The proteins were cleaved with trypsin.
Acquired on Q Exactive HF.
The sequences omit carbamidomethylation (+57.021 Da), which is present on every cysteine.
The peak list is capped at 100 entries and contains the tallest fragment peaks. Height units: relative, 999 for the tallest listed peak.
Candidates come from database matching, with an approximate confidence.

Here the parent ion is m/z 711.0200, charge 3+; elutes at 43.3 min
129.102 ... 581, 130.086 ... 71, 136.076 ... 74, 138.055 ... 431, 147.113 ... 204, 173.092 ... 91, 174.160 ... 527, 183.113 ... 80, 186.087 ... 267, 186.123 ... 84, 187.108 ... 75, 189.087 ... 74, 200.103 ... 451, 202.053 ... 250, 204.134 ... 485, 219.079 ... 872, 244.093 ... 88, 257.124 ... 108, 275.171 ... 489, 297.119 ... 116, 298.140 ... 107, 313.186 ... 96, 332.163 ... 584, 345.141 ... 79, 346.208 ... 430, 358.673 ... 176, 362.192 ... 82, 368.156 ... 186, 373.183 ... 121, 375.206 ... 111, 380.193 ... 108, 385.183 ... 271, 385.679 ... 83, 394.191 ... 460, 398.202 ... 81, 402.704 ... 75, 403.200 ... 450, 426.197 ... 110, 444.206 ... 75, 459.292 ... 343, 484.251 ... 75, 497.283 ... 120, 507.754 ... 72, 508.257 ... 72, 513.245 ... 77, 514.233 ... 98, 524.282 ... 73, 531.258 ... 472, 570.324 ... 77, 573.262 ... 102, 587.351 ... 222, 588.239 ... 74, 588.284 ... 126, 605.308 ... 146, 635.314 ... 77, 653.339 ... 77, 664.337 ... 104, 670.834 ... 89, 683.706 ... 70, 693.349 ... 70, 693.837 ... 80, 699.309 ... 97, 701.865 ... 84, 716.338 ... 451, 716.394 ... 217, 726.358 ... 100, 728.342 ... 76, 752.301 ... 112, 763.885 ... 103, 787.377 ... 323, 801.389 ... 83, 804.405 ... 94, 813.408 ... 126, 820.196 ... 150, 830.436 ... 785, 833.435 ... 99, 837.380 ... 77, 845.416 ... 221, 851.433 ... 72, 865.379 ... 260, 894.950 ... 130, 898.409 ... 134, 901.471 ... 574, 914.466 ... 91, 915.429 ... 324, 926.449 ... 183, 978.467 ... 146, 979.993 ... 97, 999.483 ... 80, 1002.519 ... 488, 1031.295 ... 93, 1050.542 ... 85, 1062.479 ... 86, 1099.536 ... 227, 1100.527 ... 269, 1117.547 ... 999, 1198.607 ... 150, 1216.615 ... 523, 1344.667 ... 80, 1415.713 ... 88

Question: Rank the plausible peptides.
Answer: {"AM(ox)LAQGQAQVDTANEQLAAGK": "99%"}

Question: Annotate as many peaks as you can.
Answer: y1 at 147.113 | y2 at 204.134 | y3 at 275.171 | y4 at 346.208 | y5 at 459.292 | y6 at 587.351 | y7 at 716.394 | y8 at 830.436 | y9 at 901.471 | y10 at 1002.519 | y11 at 1117.547 | y12 at 1216.615 | y13 at 1344.667 | y14 at 1415.713 | b2 at 219.079 | b3 at 332.163 | b4 at 403.200 | b5 at 531.258 | b6 at 588.284 | b7 at 716.338 | b8 at 787.377 | b9 at 915.429 | y1-H2O at 129.102 | y1-NH3 at 130.086 | y2-H2O at 186.123 | y2-NH3 at 187.108 | y6-NH3 at 570.324 | y8-NH3 at 813.408 | y11-H2O at 1099.536 | y11-NH3 at 1100.527 | y12-H2O at 1198.607 | b5-H2O at 513.245 | b5-NH3 at 514.233 | b6-CH4SO at 524.282 | b7-NH3 at 699.309 | b9-CH4SO at 851.433 | b9-NH3 at 898.409 | a4 at 375.206 | internal-TA at 173.092 | internal-QG at 186.087 | internal-AQ at 200.103 | internal-NE at 244.093 | internal-AQG at 257.124 | internal-LAQ at 313.186 | internal-AQGQ at 385.183 | internal-QVDT at 444.206